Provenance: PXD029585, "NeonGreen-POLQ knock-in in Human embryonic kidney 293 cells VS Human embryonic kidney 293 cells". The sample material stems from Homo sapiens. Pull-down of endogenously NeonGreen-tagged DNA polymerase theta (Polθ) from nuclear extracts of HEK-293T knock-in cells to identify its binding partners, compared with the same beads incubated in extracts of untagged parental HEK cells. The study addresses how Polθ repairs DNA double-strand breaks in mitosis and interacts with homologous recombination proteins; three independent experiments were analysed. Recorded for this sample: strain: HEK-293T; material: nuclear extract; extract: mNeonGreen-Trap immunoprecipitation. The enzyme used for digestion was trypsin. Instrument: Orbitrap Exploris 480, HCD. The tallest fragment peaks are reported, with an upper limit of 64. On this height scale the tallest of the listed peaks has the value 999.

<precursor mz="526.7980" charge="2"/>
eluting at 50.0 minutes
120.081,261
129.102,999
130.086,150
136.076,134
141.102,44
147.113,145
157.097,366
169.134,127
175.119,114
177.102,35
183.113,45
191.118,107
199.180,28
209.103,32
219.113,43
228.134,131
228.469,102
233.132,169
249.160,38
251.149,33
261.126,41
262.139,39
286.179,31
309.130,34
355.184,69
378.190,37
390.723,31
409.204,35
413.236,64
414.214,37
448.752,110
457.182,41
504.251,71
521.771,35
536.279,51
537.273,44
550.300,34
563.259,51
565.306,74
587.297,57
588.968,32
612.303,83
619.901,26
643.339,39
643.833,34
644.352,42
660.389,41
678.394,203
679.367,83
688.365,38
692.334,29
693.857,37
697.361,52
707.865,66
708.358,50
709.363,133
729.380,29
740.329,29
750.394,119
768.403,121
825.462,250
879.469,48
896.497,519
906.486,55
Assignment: GVAFIRFDK
Reliability: very strong
Monoisotopic mass: 1051.5815 Da
Error: -0.0 ppm
Matched intensity: 58%
Bond coverage: 7 of 8
Observed mass: 1051.581 Da
Annotation:
- y1+, 147.113
- y2+, 262.139
- y3+, 409.204
- y4+, 565.306
- y5+, 678.394
- y6+, 825.462
- y6++, 413.236
- y7+, 896.497
- y7++, 448.752
- b2+, 157.097
- b3+, 228.134
- b8+, 906.486
- y1-NH3+, 130.086
- y5-H2O+, 660.389
- y7-NH3+, 879.469
- a2+, 129.102
- int AF-CO, 191.118
- int AF, 219.113
- imm. F, 120.081